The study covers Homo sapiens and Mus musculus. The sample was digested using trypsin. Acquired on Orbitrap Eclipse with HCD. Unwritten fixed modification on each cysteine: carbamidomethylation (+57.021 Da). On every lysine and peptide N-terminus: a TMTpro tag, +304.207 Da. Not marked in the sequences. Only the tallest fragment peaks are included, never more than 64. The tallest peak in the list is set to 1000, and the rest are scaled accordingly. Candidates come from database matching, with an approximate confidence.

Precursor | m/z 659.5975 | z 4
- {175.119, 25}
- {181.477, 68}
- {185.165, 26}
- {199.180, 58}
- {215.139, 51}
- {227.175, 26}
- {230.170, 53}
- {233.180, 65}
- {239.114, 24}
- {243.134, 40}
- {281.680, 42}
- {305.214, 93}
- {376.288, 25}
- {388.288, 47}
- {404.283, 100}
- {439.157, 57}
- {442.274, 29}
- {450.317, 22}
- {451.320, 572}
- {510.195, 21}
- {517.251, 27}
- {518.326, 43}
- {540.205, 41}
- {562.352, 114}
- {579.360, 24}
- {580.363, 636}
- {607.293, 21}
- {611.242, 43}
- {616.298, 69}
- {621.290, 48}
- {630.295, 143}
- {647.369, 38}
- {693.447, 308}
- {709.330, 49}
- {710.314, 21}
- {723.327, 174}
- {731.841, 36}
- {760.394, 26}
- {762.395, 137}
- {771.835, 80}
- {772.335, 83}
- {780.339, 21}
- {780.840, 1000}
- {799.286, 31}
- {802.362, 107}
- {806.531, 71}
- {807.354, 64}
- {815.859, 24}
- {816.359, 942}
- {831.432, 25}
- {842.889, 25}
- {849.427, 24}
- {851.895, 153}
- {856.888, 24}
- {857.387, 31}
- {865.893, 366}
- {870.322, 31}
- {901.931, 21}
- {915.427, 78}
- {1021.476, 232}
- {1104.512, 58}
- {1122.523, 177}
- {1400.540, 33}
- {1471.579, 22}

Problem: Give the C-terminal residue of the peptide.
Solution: K, lysine.

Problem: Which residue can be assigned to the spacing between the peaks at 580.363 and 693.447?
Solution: Measured gap 113.084 versus residue mass 113.084: a match to leucine or isoleucine (L/I).

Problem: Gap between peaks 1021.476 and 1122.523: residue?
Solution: A difference of 101.047 is observed; it matches threonine (T), residue mass 101.048.

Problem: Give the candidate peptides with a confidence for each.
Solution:
1. VNEDSGDTHGEDAVVILEK (99%)

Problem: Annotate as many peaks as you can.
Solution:
ion	m/z
y1+	451.320
y2+	580.363
y3+	693.447
y4+	806.531
b1+	404.283
b2+	518.326
b3+	647.369
b4+	762.395
b5+	849.427
b7+	1021.476
b8+	1122.523
b9++	630.295
b11++	723.327
b12++	780.840
b13++	816.359
b14++	865.893
b15++	915.427
y2-H2O+	562.352
y2-H2O++	281.680
b8-H2O+	1104.512
b9-H2O++	621.290
b12-H2O++	771.835
b13-H2O++	807.354
b14-H2O++	856.888
b14-NH3++	857.387
a1+	376.288
int. IL-CO	199.180
int. LE-CO	215.139
int. IL	227.175
int. TH	239.114
int. LE	243.134
int. HGED	439.157
cleaved tag	305.214
b12-H2O++ 13C	772.335

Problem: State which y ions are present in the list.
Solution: y1, y2, y3 and y4.